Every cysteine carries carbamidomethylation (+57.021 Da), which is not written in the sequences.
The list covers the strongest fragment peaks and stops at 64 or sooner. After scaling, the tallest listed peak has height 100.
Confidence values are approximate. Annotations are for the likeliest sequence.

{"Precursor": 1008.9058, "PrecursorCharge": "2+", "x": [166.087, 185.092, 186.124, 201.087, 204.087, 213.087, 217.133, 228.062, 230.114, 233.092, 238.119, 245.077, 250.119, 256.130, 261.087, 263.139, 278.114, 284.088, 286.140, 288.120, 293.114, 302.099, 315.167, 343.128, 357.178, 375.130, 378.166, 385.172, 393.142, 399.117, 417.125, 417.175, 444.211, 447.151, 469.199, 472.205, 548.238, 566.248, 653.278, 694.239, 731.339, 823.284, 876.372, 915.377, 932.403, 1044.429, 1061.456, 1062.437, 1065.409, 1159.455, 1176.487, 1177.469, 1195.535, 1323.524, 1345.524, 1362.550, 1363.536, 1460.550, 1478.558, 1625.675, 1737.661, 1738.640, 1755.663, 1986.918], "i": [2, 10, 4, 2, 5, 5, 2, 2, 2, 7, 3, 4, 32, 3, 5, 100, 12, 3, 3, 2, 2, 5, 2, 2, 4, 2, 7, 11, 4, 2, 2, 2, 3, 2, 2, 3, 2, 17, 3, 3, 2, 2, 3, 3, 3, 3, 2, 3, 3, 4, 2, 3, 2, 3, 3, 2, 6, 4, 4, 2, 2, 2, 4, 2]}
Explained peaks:
mz,ion
166.087,y1
185.092,int DP-CO
186.124,int GK
213.087,int DP
230.114,int TQ
245.077,int ED
250.119,a2
261.087,b2-NH3
263.139,y2
278.114,b2
284.088,int DGE-H2O
302.099,int DGE
315.167,int EGK
375.130,b3-H2O
378.166,y3
393.142,b3
417.125,int DGED
694.239,b6
823.284,b7
1065.409,b10
1323.524,b13
1737.661,b17-NH3
Sequence: NYDGEDEGKGSGNTQSDPF (prob. 98%)
Chemical formula: C82H117N23O37; Bonds covered: 9 of 18; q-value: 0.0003; Precursor neutral mass: 2015.797 Da; Stretches of unproven order: N1-Y2, G4-D6, G8-G10, S11-N13, T14-S16

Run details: In terms of species, the sample is from Caenorhabditis elegans. Proteins were digested with chymotrypsin.